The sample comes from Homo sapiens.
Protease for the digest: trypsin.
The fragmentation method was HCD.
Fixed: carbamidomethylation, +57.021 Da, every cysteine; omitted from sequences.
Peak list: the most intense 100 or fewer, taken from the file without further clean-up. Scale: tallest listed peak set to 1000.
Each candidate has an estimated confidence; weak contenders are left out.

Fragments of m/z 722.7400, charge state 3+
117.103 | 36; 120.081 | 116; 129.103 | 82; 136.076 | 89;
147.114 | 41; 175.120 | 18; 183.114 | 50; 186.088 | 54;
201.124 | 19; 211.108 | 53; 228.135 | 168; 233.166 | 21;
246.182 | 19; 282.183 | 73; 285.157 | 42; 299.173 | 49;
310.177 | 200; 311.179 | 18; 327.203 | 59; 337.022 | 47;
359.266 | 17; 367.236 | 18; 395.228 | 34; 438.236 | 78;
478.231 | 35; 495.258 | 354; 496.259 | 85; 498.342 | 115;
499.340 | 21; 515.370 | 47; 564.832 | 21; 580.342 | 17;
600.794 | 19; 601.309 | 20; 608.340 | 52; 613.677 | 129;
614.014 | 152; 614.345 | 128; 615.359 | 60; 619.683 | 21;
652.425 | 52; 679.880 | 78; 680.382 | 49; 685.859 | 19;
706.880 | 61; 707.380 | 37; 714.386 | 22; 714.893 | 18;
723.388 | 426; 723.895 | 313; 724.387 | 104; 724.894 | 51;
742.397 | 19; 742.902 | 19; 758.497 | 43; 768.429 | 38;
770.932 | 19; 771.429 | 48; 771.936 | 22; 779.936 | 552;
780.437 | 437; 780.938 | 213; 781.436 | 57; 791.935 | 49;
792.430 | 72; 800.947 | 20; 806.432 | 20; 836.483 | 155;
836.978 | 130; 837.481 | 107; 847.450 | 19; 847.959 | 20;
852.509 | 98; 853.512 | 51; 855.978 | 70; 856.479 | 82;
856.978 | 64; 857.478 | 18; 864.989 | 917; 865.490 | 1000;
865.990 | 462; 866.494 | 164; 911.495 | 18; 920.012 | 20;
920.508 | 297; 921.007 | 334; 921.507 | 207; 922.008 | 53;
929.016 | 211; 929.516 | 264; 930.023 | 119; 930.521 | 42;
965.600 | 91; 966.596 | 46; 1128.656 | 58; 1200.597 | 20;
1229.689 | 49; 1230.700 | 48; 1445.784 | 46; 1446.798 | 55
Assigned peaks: 147.11 -> y1+, 246.18 -> y2+, 359.27 -> y3+, 515.37 -> y4+, 652.43 -> y5+, 852.51 -> y7+, 965.60 -> y8+, 1128.66 -> y9+, 564.83 -> y9++, 1229.69 -> y10+, 615.36 -> y10++, 679.88 -> y11++, 1445.78 -> y12+, 779.94 -> y13++, 836.48 -> y14++, 864.99 -> y15++, 929.02 -> y16++, 619.68 -> y16+++, 211.11 -> b2+, 310.18 -> b3+, 438.24 -> b4+, 495.26 -> b5+, 608.34 -> b6+, 129.10 -> y1-H2O+, 498.34 -> y4-NH3+, 714.39 -> y12-H2O++, 770.93 -> y13-H2O++, 771.43 -> y13-NH3++, 855.98 -> y15-H2O++, 856.48 -> y15-NH3++, 920.01 -> y16-H2O++, 920.51 -> y16-NH3++, 478.23 -> b5-NH3+, 183.11 -> a2+, 282.18 -> a3+, 186.09 -> internal QG, 201.12 -> internal LS, 228.14 -> internal VQ, 285.16 -> internal VQG, 299.17 -> internal QGL, 327.20 -> internal VVQ, 136.08 -> imm Y, 311.18 -> b3+ iso1, 496.26 -> b5+ iso1, 680.38 -> y11++ iso1, 714.89 -> y12-H2O++ iso1, 771.94 -> y13-NH3++ iso1, 780.44 -> y13++ iso1, 780.94 -> y13++ iso2, 781.44 -> y13++ iso3, 836.98 -> y14++ iso1, 837.48 -> y14++ iso2, 853.51 -> y7+ iso1, 856.98 -> y15-NH3++ iso1, 857.48 -> y15-NH3++ iso2, 865.49 -> y15++ iso1, 865.99 -> y15++ iso2, 866.49 -> y15++ iso3, 921.01 -> y16-NH3++ iso1, 921.51 -> y16-NH3++ iso2, 922.01 -> y16-NH3++ iso3, 929.52 -> y16++ iso1, 930.02 -> y16++ iso2, 930.52 -> y16++ iso3, 966.60 -> y8+ iso1, 1230.70 -> y10+ iso1, 1446.80 -> y12+ iso1
Candidate sequences:
* [-17.0265]-QVVQGLLSETYLEAHRIVK - 0.99
Modifications: cyclisation to pyroglutamate on the N-terminus
Molecular formula: C98H160N26O29
Calculated mass: 2165.1845 Da
Explained intensity: 80%
From protein: DNA replication licensing factor MCM7 (MCM7, P33993)
Species: Homo sapiens
Measured neutral mass: 2165.198 Da
Stretches of unproven order: Q1-V2, E13-A14